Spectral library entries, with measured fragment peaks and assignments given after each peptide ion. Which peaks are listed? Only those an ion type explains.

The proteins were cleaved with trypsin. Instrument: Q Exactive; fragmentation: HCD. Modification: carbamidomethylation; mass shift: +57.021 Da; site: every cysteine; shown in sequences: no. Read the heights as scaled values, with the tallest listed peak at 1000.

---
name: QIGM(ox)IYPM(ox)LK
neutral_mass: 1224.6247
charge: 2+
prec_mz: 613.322
msms:
  129.102: 624  # y1-H2O
  130.086: 245  # y1-NH3
  136.075: 487  # imm Y
  147.112: 534  # y1
  214.155: 934  # a2
  225.123: 136  # b2-NH3
  242.150: 141  # b2
  260.196: 180  # y2
  318.150: 145  # internal-IGM(ox)
  429.180: 375  # b4-NH3
  440.286: 833  # y4-CH4SO
  504.284: 1000  # y4
  603.346: 251  # y5-CH4SO
  667.347: 360  # y5
  780.427: 201  # y6
  920.488: 398  # y8-CH4SO
  984.482: 137  # y8
How sure: very strong

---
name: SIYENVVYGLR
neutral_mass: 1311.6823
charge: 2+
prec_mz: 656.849
msms:
  112.087: 90  # imm R-NH3
  136.076: 1000  # imm Y
  143.118: 94  # internal-GL-CO
  171.112: 82  # internal-GL
  173.128: 624  # a2
  175.119: 604  # y1
  183.111: 111  # b2-H2O
  201.123: 316  # b2
  244.090: 65  # internal-EN
  265.119: 171  # internal-YE-CO
  288.204: 86  # y2
  293.111: 124  # internal-YE
  345.222: 202  # y3
  508.285: 194  # y4
  607.354: 296  # y5
  706.414: 120  # y6
  820.464: 328  # y7
  949.502: 253  # y8
  1112.576: 336  # y9
How sure: very strong